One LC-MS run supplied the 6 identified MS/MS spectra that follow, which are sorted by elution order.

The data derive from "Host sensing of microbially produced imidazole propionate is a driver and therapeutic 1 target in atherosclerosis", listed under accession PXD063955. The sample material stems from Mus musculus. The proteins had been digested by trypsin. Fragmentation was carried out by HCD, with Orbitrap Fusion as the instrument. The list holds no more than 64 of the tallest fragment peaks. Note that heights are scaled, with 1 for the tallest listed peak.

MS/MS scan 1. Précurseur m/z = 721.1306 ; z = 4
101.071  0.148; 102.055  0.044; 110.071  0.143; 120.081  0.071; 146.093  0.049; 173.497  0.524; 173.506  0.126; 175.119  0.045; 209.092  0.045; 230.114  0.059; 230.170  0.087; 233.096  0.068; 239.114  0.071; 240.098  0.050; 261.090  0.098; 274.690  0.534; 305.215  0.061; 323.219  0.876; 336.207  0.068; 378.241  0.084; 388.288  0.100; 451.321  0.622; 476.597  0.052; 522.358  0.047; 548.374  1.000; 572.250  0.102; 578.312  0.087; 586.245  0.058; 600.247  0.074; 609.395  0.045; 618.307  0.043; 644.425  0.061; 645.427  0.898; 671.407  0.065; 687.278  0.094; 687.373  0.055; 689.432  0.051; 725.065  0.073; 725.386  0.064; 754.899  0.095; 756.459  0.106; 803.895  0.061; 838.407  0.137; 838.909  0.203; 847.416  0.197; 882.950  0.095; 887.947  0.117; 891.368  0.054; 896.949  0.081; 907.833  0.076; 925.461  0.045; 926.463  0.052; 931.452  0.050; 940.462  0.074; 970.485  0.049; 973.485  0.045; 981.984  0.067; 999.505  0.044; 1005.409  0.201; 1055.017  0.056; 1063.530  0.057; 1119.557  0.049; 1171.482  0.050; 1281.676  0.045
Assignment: [TMTpro]-METTHSFGNPSISVSTQQPPK[TMTpro]
Probability: 0.90
PTMs: a TMTpro tag on the N-terminus and a TMTpro tag on K21
Bonds covered: 8 of 20
From protein: Lipoma-preferred partner homolog (Lpp, Q8BFW7)
Labelled peaks: 548.374 is y2, 645.427 is y3, 323.219 is y3++, 451.321 is y1, 274.690 is y2++, 838.909 is b13-NH3++, 847.416 is b13++, 101.071 is imm. Q, 110.071 is imm. H, 838.407 is b13-H2O++, 887.947 is b14-H2O++, 756.459 is y4-NH3, 896.949 is b14++, 940.462 is b15++, 239.114 is internal-TH, 120.081 is imm. F, 981.984 is b16-H2O++, 803.895 is b12++, 305.215 is tag ion, 230.114 is internal-TQ, 1055.017 is b17++, 931.452 is b15-H2O++, 102.055 is imm. E

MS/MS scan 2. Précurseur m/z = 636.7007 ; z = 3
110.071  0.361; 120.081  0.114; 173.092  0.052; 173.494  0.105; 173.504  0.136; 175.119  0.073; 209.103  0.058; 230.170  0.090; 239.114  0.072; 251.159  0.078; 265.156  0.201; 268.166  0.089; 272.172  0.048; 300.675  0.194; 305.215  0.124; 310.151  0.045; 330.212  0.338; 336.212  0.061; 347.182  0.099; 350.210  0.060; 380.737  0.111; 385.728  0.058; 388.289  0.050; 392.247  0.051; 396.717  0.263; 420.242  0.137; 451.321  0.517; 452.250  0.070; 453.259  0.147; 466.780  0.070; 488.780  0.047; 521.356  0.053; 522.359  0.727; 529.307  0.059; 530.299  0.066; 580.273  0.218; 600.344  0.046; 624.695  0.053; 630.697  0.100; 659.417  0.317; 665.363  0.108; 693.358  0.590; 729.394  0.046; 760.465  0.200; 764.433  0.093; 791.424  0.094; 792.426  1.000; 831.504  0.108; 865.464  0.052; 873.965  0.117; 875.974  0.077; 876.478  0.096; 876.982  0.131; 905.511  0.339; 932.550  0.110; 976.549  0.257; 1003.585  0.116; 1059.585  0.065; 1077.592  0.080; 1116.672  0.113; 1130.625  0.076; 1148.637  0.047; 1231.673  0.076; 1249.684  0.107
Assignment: [TMTpro]-DC[Carbamidomethyl]LVLATATHAK[TMTpro]
Probability: 0.99
PTMs: a TMTpro tag on the N-terminus, carbamidomethylation on C2 and a TMTpro tag on K12
Bonds covered: 11 of 11
From protein: Gem-associated protein 5 (Gemin5, Q8BX17)
Labelled peaks: 792.426 is b4, 522.359 is y2, 693.358 is b3, 451.321 is y1, 110.071 is imm. H, 905.511 is b5, 330.212 is y3++, 659.417 is y3, 976.549 is b6, 580.273 is b2, 760.465 is y4, 420.242 is b1, 305.215 is tag ion, 1003.585 is y7, 1116.672 is y8, 380.737 is y4++, 932.550 is y6, 831.504 is y5, 665.363 is a3, 1249.684 is b9, 630.697 is parent-H2O+++, 764.433 is a4, 1077.592 is b7, 1231.673 is b9-H2O, 1130.625 is b8-H2O, 239.114 is internal-TH, 466.780 is y6++, 1059.585 is b7-H2O, 209.103 is internal-HA, 173.092 is internal-AT, 392.247 is a1, 1148.637 is b8, 729.394 is b11++, 310.151 is internal-ATH

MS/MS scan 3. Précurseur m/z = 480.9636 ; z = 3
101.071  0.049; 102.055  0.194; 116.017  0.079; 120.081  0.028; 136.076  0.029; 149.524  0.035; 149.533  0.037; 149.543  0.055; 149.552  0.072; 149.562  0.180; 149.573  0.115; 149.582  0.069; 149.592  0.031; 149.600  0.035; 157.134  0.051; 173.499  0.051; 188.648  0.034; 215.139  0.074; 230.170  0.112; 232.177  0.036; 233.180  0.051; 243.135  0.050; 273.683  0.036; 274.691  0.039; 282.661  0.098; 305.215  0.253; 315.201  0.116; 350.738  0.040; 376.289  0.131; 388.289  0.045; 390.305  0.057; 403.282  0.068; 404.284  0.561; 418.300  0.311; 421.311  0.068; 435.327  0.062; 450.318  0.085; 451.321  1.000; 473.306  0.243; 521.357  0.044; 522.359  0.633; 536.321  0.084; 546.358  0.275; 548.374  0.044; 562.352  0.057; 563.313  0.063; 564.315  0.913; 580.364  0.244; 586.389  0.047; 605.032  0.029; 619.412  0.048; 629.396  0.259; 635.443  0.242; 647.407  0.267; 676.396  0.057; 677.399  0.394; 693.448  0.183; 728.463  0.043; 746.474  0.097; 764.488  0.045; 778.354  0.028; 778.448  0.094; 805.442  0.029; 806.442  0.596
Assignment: [TMTpro]-VC[Carbamidomethyl]LELAK[TMTpro]
Probability: 0.99
PTMs: a TMTpro tag on the N-terminus, carbamidomethylation on C2 and a TMTpro tag on K7
Bonds covered: 6 of 6
From protein: Cdc42-interacting protein 4 (Trip10, Q8CJ53)
Labelled peaks: 451.321 is y1, 564.315 is b2, 522.359 is y2, 806.442 is b4, 404.284 is b1, 677.399 is b3, 305.215 is tag ion, 635.443 is y3, 102.055 is imm. E, 376.289 is a1, 746.474 is y4-H2O, 778.448 is a4, 536.321 is a2, 215.139 is internal-LE-CO, 243.135 is internal-LE, 764.488 is y4

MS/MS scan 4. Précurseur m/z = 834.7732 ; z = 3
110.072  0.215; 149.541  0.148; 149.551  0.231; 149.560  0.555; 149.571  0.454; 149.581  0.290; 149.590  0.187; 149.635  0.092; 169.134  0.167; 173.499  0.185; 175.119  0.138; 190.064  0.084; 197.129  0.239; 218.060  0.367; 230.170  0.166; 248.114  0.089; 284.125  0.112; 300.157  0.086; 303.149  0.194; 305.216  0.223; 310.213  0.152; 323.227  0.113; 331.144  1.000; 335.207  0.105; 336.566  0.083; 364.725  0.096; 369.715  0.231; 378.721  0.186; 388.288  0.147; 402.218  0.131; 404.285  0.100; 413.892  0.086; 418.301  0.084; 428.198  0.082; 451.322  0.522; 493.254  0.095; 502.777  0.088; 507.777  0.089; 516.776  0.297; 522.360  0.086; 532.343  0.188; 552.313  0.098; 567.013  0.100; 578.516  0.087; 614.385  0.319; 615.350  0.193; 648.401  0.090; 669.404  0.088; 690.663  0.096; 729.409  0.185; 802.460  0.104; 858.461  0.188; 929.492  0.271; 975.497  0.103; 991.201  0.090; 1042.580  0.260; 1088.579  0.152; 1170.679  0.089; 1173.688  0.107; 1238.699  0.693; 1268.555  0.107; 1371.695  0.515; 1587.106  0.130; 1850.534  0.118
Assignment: [TMTpro]-VQHSFEVPGELTQMPTIER
Probability: 0.99
PTMs: a TMTpro tag on the N-terminus
Bonds covered: 10 of 18
From protein: Caspase-12 (Casp12, O08736)
Labelled peaks: 1371.695 is y12, 516.776 is b6++, 369.715 is b4-H2O++, 305.216 is tag ion, 110.072 is imm. H, 615.350 is y5, 532.343 is b2, 378.721 is b4++, 1088.579 is y9, 175.119 is y1, 284.125 is internal-PGE, 335.207 is b3++, 975.497 is y8, 404.285 is b1, 507.777 is b6-H2O++, 669.404 is b3, 300.157 is internal-GEL

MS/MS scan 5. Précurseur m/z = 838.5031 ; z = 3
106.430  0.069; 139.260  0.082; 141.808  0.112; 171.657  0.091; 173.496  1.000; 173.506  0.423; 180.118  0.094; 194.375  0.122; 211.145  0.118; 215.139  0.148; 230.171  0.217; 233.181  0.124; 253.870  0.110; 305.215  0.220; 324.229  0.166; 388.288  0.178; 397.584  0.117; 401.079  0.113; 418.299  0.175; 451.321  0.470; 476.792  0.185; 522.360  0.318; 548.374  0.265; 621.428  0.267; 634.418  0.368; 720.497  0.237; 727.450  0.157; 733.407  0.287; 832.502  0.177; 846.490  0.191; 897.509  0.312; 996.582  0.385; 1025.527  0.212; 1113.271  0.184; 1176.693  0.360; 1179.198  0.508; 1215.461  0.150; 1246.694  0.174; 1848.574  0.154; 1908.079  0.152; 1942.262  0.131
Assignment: [TMTpro]-LEGELTLADK[TMTpro]DVVAK[TMTpro]
Probability: 0.99
PTMs: a TMTpro tag on the N-terminus, a TMTpro tag on K10 and a TMTpro tag on K15
Bonds covered: 9 of 14
From protein: AHNAK nucleoprotein 2 (Ahnak2, A0A7N9VR94)
Labelled peaks: 451.321 is y1, 996.582 is b13++, 634.418 is y6++, 522.360 is y2, 897.509 is b11++, 733.407 is b4, 621.428 is y3, 720.497 is y4, 305.215 is tag ion, 846.490 is b5, 832.502 is parent-H2O+++, 418.299 is b1, 1246.694 is b9, 727.450 is y8++

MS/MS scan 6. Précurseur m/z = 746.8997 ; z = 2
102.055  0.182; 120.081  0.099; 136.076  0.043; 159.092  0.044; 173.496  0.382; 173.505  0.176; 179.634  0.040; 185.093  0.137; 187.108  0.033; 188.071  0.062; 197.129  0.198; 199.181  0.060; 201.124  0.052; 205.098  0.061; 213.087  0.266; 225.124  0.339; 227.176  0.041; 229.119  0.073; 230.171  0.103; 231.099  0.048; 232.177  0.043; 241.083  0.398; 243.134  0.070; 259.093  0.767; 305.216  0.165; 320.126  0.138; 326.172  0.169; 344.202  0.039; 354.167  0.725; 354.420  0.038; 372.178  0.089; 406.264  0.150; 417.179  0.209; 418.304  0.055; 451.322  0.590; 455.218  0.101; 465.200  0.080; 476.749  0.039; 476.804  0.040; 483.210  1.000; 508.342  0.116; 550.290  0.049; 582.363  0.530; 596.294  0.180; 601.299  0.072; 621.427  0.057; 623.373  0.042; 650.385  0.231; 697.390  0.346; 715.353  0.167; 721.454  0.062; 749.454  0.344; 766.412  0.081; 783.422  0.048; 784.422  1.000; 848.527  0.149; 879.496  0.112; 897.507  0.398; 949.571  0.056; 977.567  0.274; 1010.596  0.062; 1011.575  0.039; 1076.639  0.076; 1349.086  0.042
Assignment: [TMTpro]-TPFVVEVPDW
Probability: 0.90
PTMs: a TMTpro tag on the N-terminus
Bonds covered: 8 of 9
From protein: Peptidyl-prolyl cis-trans isomerase C (Ppic, P30412)
Labelled peaks: 749.454 is b4, 977.567 is b6, 650.385 is b3, 417.179 is y3, 102.055 is imm. E, 305.216 is tag ion, 406.264 is b1, 848.527 is b5, 320.126 is y2, 120.081 is imm. F, 1076.639 is b7, 205.098 is y1, 949.571 is a6, 159.092 is imm. W